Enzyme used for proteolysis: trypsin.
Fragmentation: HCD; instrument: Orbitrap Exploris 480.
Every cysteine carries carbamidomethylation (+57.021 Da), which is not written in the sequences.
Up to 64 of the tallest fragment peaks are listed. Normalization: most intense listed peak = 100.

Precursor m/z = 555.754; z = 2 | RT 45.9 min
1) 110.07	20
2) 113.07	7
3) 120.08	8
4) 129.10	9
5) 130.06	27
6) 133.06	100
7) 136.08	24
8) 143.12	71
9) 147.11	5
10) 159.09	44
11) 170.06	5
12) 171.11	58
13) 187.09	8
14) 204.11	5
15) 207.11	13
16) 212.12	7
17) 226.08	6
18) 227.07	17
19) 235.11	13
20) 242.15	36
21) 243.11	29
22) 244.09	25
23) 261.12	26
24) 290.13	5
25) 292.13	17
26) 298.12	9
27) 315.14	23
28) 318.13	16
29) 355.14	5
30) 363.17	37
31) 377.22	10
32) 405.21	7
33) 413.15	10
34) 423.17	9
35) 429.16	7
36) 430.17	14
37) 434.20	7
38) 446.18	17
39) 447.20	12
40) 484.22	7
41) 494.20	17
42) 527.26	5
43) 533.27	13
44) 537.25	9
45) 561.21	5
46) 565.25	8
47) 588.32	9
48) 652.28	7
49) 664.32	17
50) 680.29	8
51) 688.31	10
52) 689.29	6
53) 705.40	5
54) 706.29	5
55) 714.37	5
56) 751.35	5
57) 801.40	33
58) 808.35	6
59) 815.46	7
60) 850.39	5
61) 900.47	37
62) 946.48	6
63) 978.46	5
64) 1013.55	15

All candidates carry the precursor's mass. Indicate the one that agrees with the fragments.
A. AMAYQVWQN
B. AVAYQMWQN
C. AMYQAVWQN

AVAYQMWQN, listed as B. In terms of matched b and y ions, the counts are 7 for A, 11 for B and 8 for C.

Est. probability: 99%
Explained peaks:
133.06 → y1
136.08 → imm Y
143.12 → a2
159.09 → imm W
171.11 → b2
207.11 → internal-AY-CO
235.11 → internal-AY
242.15 → b3
243.11 → y2-H2O
244.09 → y2-NH3
261.12 → y2
290.13 → internal-MW-CO
292.13 → internal-YQ
315.14 → internal-WQ
318.13 → internal-MW
363.17 → internal-AYQ
377.22 → a4
405.21 → b4
423.17 → internal-YQM
430.17 → y3-NH3
446.18 → internal-QMW
447.20 → y3
494.20 → internal-AYQM
533.27 → b5
561.21 → y4-NH3
664.32 → b6
706.29 → y5
850.39 → b7
978.46 → b8